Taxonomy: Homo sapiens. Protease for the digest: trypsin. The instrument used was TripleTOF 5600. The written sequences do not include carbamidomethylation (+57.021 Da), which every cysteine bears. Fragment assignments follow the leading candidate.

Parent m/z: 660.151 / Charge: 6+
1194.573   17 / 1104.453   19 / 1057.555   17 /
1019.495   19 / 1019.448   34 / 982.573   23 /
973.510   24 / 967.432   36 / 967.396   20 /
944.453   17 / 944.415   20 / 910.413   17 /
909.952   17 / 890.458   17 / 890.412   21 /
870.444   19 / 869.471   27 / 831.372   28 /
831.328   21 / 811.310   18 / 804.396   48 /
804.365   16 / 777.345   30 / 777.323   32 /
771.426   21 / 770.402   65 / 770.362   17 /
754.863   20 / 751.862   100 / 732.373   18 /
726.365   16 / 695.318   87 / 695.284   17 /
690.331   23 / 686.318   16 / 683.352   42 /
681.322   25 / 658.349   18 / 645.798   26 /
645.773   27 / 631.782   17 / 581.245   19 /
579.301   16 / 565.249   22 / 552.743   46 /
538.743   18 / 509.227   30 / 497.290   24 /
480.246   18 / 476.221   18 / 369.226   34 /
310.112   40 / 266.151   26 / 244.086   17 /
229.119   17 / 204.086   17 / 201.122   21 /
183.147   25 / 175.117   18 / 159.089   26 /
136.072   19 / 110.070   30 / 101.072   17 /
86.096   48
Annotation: 86.096 imm. L/I; 101.072 imm. Q; 110.070 imm. H; 159.089 imm. W; 201.122 internal-LD-CO; 229.119 internal-LD; 266.151 internal-PPA; 310.112 b3; 552.743 b11^2; 565.249 y5; 645.773 b12^2; 645.798 y11-H2O^2; 681.322 y12-H2O^2; 686.318 b13-H2O^2; 690.331 y12^2; 695.318 b13^2; 751.862 b14^2; 754.863 y13^2; 804.396 y14^2; 811.310 b8; 944.415 y8; 967.396 b10; 1104.453 b11; 1194.573 y10
ID: DGHLDGSEVGHWVLPPAQDQPLVEANHLLHESDTDK [90%]
Chemical formula: C172H259N49O59
Matched intensity: 45%
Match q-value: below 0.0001
Protein match: Reticulocalbin-3 (RCN3, Q96D15)
Taxon: Homo sapiens
Neutral mass: 3954.862 Da
Residues whose order the peaks leave open: D1-H3, L4-E8, V9-G10, P15-L22, A25-N26, H27-L28, L29-E31, S32-K36